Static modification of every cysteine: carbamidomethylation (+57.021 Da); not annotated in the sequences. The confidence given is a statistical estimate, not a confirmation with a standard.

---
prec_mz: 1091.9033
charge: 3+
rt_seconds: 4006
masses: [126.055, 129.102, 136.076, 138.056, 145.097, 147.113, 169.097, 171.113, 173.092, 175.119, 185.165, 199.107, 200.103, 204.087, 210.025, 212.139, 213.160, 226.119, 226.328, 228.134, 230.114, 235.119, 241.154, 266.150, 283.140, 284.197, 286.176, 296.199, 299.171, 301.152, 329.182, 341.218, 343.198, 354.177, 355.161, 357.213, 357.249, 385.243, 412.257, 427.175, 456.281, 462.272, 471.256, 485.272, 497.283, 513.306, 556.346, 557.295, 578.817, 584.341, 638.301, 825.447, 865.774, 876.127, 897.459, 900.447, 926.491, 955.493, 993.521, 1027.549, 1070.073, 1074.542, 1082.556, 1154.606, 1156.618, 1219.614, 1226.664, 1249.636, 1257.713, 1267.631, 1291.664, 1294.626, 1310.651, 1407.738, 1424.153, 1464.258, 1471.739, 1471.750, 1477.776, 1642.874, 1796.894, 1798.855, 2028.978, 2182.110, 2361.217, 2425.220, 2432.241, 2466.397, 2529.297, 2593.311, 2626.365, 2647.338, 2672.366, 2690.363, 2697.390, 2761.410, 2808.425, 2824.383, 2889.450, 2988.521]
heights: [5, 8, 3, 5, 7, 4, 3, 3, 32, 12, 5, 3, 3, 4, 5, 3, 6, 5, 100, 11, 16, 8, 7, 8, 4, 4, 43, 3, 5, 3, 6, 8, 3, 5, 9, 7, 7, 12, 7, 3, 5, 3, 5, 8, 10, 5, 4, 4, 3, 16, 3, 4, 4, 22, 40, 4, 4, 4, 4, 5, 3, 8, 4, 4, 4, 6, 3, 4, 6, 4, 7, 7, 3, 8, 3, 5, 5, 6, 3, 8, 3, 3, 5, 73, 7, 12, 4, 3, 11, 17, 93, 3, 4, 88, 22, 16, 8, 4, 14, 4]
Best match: TALVQAPPAPVTVTETPEPAM(+15.99)PSGVYRPPGAR [high]
Chemical formula: C145H233N39O45S | Calculated mass: 3272.6863 Da | Cleavages seen: 12 of 31
Peak labels: y1 at 175.12, y5 at 497.28, y11 at 1156.62, y11(2+) at 578.82, y14 at 1471.75, y19 at 2028.98, y23 at 2425.22, y25 at 2593.31, y26 at 2690.36, y27 at 2761.41, y28 at 2889.45, y29 at 2988.52, b2 at 173.09, b3 at 286.18, b4 at 385.24, b5 at 513.31, b6 at 584.34, y23-CH4SO at 2361.22, y24-CH4SO at 2432.24, y25-CH4SO at 2529.30, y26-CH4SO at 2626.37, y26-H2O at 2672.37, y27-CH4SO at 2697.39, a2 at 145.10, a4 at 357.25, a6 at 556.35, PGA internal at 226.12, APP internal at 266.15, ALV internal at 284.20, VQA internal at 299.17, LVQ internal at 341.22, ALVQ internal at 412.26, PPAPV internal at 462.27, immonium Y at 136.08

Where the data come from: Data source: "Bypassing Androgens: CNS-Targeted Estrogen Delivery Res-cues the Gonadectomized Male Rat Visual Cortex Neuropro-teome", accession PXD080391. The sample is from Rattus norvegicus. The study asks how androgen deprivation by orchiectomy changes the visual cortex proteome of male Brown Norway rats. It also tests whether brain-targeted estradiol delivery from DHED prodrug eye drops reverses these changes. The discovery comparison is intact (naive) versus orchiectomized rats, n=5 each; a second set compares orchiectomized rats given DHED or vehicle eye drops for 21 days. Conditions of this sample: strain: Brown Norway; material: visual cortex. Protease used: trypsin. Acquired on Orbitrap Exploris 480.